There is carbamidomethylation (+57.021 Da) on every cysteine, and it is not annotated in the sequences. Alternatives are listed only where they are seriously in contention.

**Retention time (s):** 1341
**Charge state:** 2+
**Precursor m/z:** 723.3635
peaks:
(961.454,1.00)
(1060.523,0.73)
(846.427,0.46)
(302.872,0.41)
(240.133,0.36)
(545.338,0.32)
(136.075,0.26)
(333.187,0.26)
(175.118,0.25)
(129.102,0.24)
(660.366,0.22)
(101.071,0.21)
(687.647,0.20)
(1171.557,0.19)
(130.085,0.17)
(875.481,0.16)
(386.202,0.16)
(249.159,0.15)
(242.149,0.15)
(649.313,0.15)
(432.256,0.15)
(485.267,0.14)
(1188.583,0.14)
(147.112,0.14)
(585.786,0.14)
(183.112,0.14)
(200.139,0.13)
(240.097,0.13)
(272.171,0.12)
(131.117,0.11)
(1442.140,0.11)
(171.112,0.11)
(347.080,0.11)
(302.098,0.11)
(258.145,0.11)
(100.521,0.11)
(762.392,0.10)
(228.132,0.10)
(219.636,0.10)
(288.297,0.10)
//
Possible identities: {"GSIQVDGEDLVTGR": "almost certain"}
Mods: none; Chemical formula: C59H100N18O24; Theoretical neutral mass: 1444.7158 Da; Mass error: -2.3 ppm; Intensity explained: 63%; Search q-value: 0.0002; Protein: Basement membrane-specific heparan sulfate proteoglycan core protein (Hspg2, Q05793); Location: 3621-3634; Order taken from the database: G1-I3, G7-E8, T12-G13
Ion assignments: y1+ at 175.118, y3+ at 333.187, y4+ at 432.256, y5+ at 545.338, y6+ at 660.366, y8+ at 846.427, y9+ at 961.454, y10+ at 1060.523, y11+ at 1188.583, b3+ at 258.145, b4+ at 386.202, b5+ at 485.267, y11-NH3+ at 1171.557, y11-H2O++ at 585.786, b3-H2O+ at 240.133, QV-CO internal at 200.139, QV internal at 228.132, IQ internal at 242.149, DGE internal at 302.098, imm. Q at 101.071

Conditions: The specimen is from Mus musculus. The sample: genotype: wild type; treatment: anti-DBT antibody pull-down. The sample was digested using trypsin. Note that the data were acquired on Q Exactive with HCD fragmentation.